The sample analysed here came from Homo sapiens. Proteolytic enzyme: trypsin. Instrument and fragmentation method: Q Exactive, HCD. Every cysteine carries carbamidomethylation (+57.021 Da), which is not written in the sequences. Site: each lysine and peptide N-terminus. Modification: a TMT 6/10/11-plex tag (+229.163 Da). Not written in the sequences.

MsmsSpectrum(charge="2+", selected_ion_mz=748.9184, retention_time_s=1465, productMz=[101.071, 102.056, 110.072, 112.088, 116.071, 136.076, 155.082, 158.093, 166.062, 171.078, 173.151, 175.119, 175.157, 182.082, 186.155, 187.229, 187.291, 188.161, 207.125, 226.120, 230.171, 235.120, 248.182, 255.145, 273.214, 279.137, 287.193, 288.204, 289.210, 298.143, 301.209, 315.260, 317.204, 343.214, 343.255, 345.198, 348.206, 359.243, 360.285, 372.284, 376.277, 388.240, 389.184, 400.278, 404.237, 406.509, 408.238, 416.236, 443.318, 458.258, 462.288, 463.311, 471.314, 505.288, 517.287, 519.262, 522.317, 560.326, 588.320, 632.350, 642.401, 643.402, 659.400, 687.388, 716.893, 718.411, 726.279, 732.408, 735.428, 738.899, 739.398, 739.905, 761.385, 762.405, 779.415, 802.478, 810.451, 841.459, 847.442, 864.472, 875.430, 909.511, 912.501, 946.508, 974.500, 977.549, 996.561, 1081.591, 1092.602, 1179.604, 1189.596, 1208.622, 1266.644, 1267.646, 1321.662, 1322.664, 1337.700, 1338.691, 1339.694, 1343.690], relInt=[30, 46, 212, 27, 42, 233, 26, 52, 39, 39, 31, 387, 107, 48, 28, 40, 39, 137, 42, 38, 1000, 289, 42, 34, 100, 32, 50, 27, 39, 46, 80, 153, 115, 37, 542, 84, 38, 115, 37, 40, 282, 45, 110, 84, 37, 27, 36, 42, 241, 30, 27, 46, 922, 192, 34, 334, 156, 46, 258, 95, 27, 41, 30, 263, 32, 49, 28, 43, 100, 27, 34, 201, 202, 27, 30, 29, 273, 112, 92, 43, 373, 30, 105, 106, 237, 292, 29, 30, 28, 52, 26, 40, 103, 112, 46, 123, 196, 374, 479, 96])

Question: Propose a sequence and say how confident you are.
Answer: GETAVPGAPEALR
Est. probability: 99%

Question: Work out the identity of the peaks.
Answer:
- 102.056: imm. E
- 112.088: imm. R-17
- 158.093: y1-17
- 175.119: y1
- 230.171: tag ion
- 287.193: b1
- 288.204: y2
- 359.243: y3
- 388.240: a2
- 416.236: b2
- 517.287: b3
- 560.326: a4
- 588.320: b4
- 687.388: b5
- 739.905: precursor-18(2+)
- 810.451: y8
- 841.459: b7
- 909.511: y9
- 912.501: b8
- 1081.591: y11